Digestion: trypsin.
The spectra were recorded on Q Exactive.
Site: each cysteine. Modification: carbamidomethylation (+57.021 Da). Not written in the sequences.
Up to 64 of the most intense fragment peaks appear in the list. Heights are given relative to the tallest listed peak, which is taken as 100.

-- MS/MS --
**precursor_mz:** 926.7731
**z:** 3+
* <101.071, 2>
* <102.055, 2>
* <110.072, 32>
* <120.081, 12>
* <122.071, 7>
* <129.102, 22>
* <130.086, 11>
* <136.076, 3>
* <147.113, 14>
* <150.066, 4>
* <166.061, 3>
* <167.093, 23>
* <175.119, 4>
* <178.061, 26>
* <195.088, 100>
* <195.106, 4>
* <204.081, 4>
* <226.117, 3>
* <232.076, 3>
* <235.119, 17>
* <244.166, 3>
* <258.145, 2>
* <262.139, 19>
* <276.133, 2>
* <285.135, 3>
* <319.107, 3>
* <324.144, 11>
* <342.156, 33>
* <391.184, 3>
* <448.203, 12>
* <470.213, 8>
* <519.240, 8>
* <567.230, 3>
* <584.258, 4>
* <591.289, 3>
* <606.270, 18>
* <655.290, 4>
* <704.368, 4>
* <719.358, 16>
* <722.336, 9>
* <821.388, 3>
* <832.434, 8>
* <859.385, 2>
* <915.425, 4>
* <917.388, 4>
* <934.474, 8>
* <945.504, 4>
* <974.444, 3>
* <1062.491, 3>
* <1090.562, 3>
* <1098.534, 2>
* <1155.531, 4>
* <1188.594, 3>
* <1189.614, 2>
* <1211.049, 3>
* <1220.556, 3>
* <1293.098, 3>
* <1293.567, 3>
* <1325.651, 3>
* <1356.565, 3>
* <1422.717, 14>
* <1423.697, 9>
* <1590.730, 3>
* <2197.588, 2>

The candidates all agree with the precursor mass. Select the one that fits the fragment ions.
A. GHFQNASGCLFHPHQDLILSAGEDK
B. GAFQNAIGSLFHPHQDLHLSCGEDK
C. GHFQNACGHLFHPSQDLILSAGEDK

A, that is, GHFQNASGCLFHPHQDLILSAGEDK. For the b and y ions, the match counts are 19 for A, 6 for B and 16 for C.

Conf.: very strong, 99%
Assigned peaks: 101.071 (imm(Q)) | 102.055 (imm(E)) | 110.072 (imm(H)) | 120.081 (imm(F)) | 129.102 (y1-H2O) | 130.086 (y1-NH3) | 147.113 (y1) | 167.093 (a2) | 195.088 (b2) | 235.119 (int HP) | 262.139 (y2) | 276.133 (int FQ) | 285.135 (int HF) | 324.144 (b3-H2O) | 342.156 (b3) | 391.184 (y3) | 448.203 (y4) | 470.213 (b4) | 519.240 (y5) | 567.230 (b5-NH3) | 584.258 (b5) | 591.289 (int PHQDL) | 606.270 (y6) | 655.290 (b6) | 704.368 (int PHQDLI) | 719.358 (y7) | 832.434 (y8) | 917.388 (b16^2) | 1188.594 (y11) | 1325.651 (y12) | 1356.565 (b12) | 1422.717 (y13) | 1590.730 (b14)